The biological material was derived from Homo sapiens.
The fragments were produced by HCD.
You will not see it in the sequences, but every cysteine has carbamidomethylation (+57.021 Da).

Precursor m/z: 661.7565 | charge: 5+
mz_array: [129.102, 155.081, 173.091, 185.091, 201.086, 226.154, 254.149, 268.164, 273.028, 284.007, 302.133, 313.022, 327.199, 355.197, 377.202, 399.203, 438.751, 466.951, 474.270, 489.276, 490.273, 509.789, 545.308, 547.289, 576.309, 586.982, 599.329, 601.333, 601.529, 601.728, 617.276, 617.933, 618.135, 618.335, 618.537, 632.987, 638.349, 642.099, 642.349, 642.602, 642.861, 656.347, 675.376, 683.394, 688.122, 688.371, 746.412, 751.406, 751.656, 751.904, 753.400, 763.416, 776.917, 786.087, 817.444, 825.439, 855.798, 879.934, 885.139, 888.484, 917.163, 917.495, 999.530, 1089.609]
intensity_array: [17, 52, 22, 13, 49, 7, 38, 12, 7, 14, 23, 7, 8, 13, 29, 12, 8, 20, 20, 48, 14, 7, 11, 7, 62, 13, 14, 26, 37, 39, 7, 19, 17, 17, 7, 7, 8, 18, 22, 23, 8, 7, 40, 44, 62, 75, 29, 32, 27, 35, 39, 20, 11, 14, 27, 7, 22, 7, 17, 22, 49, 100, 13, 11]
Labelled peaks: 173.09 -> a2, 201.09 -> b2, 302.13 -> b3, 377.20 -> y9++, 547.29 -> y12++, 599.33 -> y7, 656.35 -> y8, 753.40 -> y9, 855.80 -> y27+++, 879.93 -> y19++, 917.16 -> y29+++, 917.50 -> y29+++ M+1
Proposed sequence: AETPGVPSPIAALKNVAEALGHSPKDPGGGGGPVR isolated at M+1 - probable
Modified residues: none
Monoisotopic mass: 3302.7371 Da
Matched intensity: 24%
Backbone bonds with an ion: 9 of 34
From protein: Interferon regulatory factor 2-binding protein 1 (IRF2BP1, Q8IU81)
Taxon: Homo sapiens
Neutral mass: 3303.746 Da (M+1 peak)
Probable second peptide in the scan: SMPGLMPPGLLAAAVSGLGSR/3 at m/z 661.36, with 489.28 -> y5, 576.31 -> y6, 617.28 -> b6, 675.38 -> y7, 746.41 -> y8, 817.44 -> y9, 888.48 -> y10